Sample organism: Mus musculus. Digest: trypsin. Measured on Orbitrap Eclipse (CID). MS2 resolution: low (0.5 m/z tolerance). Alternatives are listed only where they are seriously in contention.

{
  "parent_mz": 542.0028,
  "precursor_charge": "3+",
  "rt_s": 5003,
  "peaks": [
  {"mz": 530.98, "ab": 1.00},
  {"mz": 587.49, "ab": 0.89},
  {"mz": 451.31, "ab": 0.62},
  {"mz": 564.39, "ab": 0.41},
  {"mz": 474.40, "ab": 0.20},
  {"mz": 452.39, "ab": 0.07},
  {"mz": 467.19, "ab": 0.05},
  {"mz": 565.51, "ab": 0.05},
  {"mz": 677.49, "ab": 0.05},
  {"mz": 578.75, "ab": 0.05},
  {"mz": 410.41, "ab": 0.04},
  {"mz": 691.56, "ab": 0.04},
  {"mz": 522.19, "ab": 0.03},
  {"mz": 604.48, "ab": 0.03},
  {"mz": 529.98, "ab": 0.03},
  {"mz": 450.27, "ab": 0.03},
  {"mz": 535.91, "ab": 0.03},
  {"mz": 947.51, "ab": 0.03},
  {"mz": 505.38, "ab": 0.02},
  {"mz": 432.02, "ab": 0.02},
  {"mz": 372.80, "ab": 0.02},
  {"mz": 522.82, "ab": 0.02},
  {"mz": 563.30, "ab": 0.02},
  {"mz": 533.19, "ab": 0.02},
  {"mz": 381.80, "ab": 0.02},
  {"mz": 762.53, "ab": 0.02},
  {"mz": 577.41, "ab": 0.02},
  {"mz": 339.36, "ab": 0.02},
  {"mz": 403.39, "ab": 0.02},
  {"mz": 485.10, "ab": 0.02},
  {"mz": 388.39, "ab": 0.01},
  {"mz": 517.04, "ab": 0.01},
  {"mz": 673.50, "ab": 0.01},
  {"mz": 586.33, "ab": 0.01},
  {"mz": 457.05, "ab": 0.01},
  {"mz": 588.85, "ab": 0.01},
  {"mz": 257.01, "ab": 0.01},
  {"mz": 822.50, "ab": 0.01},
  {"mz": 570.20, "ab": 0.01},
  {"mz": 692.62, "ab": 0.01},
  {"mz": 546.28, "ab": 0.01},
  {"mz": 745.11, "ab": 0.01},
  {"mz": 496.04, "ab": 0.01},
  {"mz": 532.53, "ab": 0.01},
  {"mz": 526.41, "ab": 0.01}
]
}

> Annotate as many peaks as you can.
- y1 +K(+304.21), 451.31
- y2 +L, 564.39
- y3 +L, 677.49
- y5(2+) +GQ, 432.02
- b3 +(+304.21)-GEL, 604.48
- b5(2+) +SA, 381.80
- b6(2+) +G, 410.41
- b7 +Q, 947.51
- b7(2+), 474.40
- b8(2+) +L, 530.98
- b9(2+) +L, 587.49
- b5-18(2+), 372.80
- y1 M+1, 452.39
- y2 M+1, 565.51

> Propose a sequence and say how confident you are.
(+304.21)-GELSAGQLLK(+304.21) (confidence 0.99)